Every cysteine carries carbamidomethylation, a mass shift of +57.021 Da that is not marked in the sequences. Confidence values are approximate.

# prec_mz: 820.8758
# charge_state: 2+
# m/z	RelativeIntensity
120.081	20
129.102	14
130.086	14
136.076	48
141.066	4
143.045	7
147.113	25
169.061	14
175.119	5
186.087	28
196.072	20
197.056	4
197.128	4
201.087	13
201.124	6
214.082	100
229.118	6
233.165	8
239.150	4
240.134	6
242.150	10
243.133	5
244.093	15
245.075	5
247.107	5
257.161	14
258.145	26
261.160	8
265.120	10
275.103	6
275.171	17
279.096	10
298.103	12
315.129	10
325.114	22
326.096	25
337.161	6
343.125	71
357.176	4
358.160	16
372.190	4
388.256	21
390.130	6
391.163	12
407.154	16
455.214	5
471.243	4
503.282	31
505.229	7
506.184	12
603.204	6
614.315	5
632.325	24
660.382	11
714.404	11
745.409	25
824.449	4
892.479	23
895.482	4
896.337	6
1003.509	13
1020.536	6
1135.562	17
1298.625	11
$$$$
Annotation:
120.08 imm(F)
129.10 y1-H2O
130.09 y1-NH3
136.08 imm(Y)
143.05 b1
147.11 y1
186.09 a2
196.07 b2-H2O
197.06 b2-NH3
201.09 internal AE
201.12 internal DL-CO
214.08 b2
229.12 internal DL
233.17 internal FL-CO
242.15 internal LQ
243.13 internal LE
244.09 internal DQ
245.08 internal ED
257.16 y2-H2O
258.15 y2-NH3
261.16 internal FL
275.17 y2
279.10 internal YD
315.13 a3
325.11 b3-H2O
326.10 b3-NH3
343.13 b3
357.18 internal DLQ
358.16 internal LED
388.26 y3
391.16 internal DQF
407.15 internal YDQ
471.24 internal LEDL
503.28 y4
505.23 internal FLED
506.18 b4
603.20 b5-H2O
614.32 y5-H2O
632.33 y5
745.41 y6
892.48 y7
896.34 b7
1003.51 y8-NH3
1020.54 y8
1135.56 y9
1298.63 y10
Rank 1: [Formyl]-NAEYDQFLEDLQK
Posterior probability: 80%
Lower-ranked matches: another sequence or form, 20%

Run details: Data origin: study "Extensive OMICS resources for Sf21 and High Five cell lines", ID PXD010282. The study's record names Spodoptera frugiperda and Trichoplusia ni. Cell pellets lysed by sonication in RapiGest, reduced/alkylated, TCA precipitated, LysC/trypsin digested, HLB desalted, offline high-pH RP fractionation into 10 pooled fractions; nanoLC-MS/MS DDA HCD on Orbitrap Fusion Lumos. Sample conditions: strain: Sf21; material: cells; extract: tryptic peptides, high pH reversed-phase prefractionated; method: MaxQuant Andromeda peak list, HCD FTMS. Peptides were produced with trypsin as the protease. Charge deconvolution was applied to those fragments whose charge was readable.